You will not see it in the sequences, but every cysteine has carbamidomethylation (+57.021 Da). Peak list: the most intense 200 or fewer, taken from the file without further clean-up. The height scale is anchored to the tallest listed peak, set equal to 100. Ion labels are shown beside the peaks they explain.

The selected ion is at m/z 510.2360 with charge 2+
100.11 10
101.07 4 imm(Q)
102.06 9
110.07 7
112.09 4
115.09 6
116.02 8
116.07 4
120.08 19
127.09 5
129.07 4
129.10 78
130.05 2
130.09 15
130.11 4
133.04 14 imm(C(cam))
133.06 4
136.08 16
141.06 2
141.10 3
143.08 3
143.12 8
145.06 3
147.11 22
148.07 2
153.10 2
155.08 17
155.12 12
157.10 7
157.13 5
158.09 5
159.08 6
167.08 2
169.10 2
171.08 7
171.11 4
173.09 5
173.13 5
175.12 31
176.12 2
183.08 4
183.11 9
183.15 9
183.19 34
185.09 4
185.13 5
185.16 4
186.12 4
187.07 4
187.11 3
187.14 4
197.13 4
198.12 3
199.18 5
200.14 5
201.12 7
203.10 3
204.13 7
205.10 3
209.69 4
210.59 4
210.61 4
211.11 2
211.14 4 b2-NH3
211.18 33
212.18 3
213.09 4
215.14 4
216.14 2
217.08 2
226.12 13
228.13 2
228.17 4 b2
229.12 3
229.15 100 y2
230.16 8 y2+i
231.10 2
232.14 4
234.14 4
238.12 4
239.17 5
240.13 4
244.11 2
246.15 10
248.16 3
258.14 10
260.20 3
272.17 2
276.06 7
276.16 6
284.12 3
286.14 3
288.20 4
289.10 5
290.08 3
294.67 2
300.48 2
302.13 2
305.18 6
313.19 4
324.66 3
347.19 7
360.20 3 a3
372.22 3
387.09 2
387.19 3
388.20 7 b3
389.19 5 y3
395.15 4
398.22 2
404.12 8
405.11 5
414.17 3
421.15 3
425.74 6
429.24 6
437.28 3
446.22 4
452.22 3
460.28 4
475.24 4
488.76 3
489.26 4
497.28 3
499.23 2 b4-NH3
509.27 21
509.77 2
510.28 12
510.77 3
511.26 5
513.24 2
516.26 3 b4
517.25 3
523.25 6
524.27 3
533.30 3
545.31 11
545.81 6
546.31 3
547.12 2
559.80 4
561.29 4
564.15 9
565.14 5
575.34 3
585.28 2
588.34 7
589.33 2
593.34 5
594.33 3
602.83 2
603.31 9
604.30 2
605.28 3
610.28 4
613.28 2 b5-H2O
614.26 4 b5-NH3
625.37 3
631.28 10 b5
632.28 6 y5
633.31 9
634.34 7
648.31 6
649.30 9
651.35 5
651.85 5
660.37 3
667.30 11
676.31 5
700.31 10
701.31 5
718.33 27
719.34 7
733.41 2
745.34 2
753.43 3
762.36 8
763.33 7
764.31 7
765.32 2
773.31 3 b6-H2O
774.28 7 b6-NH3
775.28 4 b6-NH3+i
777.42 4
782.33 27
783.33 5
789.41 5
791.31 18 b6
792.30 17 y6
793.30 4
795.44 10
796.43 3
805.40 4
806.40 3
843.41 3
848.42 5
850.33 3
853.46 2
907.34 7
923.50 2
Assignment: KVCQDCPL (prob. 80%) or other (prob. 20%)
Neutral mass: 1018.457 Da

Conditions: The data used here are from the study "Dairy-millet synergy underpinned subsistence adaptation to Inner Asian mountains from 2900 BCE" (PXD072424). The biological material was derived from Homo sapiens. Sample conditions: material: dental calculus; extract: EDTA demineralization, FASP tryptic digest. Protease: trypsin. These spectra were measured on Q Exactive HF.